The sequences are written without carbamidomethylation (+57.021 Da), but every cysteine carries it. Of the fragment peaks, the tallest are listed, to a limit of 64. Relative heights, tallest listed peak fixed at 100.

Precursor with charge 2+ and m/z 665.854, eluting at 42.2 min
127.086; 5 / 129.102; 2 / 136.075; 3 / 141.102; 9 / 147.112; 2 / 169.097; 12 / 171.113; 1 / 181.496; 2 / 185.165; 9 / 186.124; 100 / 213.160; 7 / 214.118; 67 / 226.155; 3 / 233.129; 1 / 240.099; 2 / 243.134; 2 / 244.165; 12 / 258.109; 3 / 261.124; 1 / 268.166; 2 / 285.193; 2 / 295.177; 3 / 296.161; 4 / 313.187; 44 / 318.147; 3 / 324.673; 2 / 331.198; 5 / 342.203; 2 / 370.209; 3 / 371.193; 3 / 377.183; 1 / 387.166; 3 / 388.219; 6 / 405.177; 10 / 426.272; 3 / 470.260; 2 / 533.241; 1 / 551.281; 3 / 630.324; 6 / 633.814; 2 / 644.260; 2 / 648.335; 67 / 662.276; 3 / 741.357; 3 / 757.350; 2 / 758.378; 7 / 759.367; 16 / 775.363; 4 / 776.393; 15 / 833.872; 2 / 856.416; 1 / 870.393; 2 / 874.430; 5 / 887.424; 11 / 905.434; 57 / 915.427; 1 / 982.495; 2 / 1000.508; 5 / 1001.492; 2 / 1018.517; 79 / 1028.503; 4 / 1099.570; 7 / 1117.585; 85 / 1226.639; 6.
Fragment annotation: {"129.102": "y1-H2O", "136.075": "imm(Y)", "147.112": "y1", "185.165": "internal VI-CO", "186.124": "a2", "213.160": "internal VI", "214.118": "b2", "226.155": "y2-H2O", "233.129": "internal PY-CO", "240.099": "internal EQ-H2O", "243.134": "internal IE", "244.165": "y2", "258.109": "internal EQ", "261.124": "internal PY", "285.193": "a3", "295.177": "b3-H2O", "296.161": "b3-NH3", "313.187": "b3", "318.147": "internal PYG", "324.673": "y6^2", "331.198": "y3", "342.203": "internal VIE", "370.209": "y4-H2O", "371.193": "y4-NH3", "388.219": "y4", "405.177": "internal PYGS", "426.272": "b4", "470.260": "internal VIEQ", "551.281": "y5", "630.324": "y6-H2O", "648.335": "y6", "758.378": "y7-H2O", "759.367": "y7-NH3", "776.393": "y7", "887.424": "y8-H2O", "905.434": "y8", "982.495": "b9-H2O", "1000.508": "b9", "1001.492": "y9-NH3", "1018.517": "y9", "1099.570": "y10-H2O", "1117.585": "y10"}
Peptide matches:
- NVVIEQPYGSPK, probability 99%
Modified residues: none; Elemental formula: C60H95N15O19; Calculated mass: 1329.6929 Da; Intensity explained: 90%; Backbone bonds with an ion: 10 of 11; From protein: Heat shock protein HSP60 (HSP60, A0A125YNH2); Taxon: Toxoplasma gondii; Precursor neutral mass: 1329.693 Da

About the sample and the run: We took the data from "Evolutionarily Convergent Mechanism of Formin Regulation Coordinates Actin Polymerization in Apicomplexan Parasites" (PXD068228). The sample under study is from Toxoplasma gondii ME49. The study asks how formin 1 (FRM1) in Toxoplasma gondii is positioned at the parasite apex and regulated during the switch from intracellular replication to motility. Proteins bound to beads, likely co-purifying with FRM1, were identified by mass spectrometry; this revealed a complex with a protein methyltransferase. The sample: strain: ME49; extract: in-gel tryptic digest. Peptides were generated by digestion with trypsin. The experiment used Orbitrap Eclipse as its mass spectrometer.